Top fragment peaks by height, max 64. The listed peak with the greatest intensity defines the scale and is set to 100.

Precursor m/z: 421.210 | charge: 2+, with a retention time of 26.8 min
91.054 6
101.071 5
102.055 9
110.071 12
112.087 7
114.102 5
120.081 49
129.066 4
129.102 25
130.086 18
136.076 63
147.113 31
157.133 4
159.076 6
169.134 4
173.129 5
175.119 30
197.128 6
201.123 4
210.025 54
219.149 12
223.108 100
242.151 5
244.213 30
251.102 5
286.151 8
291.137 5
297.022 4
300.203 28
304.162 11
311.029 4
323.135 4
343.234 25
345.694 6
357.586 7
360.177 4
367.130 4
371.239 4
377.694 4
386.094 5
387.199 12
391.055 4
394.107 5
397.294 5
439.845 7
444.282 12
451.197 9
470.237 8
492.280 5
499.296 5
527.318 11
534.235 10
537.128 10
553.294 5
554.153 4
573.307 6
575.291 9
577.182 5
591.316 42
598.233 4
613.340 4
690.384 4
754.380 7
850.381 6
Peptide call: SYM(ox)TPVK
Reliability: firm
Not ruled out: n/a
Cleavages seen: 5 of 6
Protein match: Cysteine protease, putative (EHI_197490, A0A8U0WQ26)
Protein's organism: Entamoeba histolytica
Precursor neutral mass: 840.405 Da
Order not shown by the fragments: P5-V6
What each peak is:
91.054 6 none
101.071 5 none
102.055 9 none
110.071 12 none
112.087 7 none
114.102 5 none
120.081 49 none
129.066 4 none
129.102 25 y1-H2O
130.086 18 y1-NH3
136.076 63 immonium Y
147.113 31 y1
157.133 4 none
159.076 6 none
169.134 4 none
173.129 5 none
175.119 30 none
197.128 6 none
201.123 4 none
210.025 54 none
219.149 12 none
223.108 100 a2
242.151 5 none
244.213 30 none
251.102 5 b2
286.151 8 none
291.137 5 none
297.022 4 none
300.203 28 none
304.162 11 none
311.029 4 none
323.135 4 none
343.234 25 y3
345.694 6 y6-CH4SO²⁺
357.586 7 none
360.177 4 none
367.130 4 none
371.239 4 none
377.694 4 y6²⁺
386.094 5 none
387.199 12 none
391.055 4 none
394.107 5 none
397.294 5 none
439.845 7 none
444.282 12 y4
451.197 9 none
470.237 8 none
492.280 5 none
499.296 5 none
527.318 11 y5-CH4SO
534.235 10 none
537.128 10 none
553.294 5 none
554.153 4 none
573.307 6 y5-H2O
575.291 9 none
577.182 5 none
591.316 42 y5
598.233 4 none
613.340 4 none
690.384 4 y6-CH4SO
754.380 7 y6
850.381 6 none

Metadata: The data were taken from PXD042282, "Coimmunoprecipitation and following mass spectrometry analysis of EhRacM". Sample source (organism): Entamoeba histolytica HM-1:IMSS. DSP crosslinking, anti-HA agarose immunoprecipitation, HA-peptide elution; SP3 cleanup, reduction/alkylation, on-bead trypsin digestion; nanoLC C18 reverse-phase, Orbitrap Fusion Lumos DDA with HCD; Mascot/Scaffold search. Sample details: strain: HM-1:IMSS; material: trophozoites; genotype: HA-EhRacM overexpression; treatment: DSP crosslinking; medium: BIS medium; extract: anti-HA co-immunoprecipitation eluate. Proteolysis was carried out with trypsin. MS/MS acquired on Orbitrap Fusion Lumos.